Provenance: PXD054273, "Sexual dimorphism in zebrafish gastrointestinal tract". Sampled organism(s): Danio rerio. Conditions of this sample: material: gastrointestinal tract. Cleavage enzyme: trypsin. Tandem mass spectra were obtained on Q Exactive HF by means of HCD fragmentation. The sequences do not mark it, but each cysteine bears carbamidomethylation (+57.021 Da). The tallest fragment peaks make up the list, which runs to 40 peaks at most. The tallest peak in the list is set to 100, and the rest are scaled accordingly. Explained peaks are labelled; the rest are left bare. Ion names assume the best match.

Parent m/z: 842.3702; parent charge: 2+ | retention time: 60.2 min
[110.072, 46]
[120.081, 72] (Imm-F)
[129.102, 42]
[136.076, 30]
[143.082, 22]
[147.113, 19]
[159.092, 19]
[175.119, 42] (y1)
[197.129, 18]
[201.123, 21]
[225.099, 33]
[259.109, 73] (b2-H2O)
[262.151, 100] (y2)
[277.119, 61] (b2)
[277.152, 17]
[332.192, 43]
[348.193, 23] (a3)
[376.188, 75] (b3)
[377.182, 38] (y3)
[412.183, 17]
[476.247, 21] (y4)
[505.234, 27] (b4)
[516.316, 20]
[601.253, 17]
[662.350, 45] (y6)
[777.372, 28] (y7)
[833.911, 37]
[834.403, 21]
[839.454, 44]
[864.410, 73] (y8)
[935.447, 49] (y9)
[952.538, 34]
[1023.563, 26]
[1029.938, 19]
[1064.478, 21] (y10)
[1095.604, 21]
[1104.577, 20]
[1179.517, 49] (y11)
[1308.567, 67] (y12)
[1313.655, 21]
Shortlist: {"[Acetyl]-SFVEDEASDSVVDSR": "almost certain"}
Modified residues: acetylation on the N-terminus | Formula: C69H106N18O31 | Calculated mass: 1682.7271 Da | Mass error: -0.8 ppm | Source protein: Nucleophosmin/nucleoplasmin, 3 (npm3, Q5BLA5) | Stretches of unproven order: S1-F2, S10-V11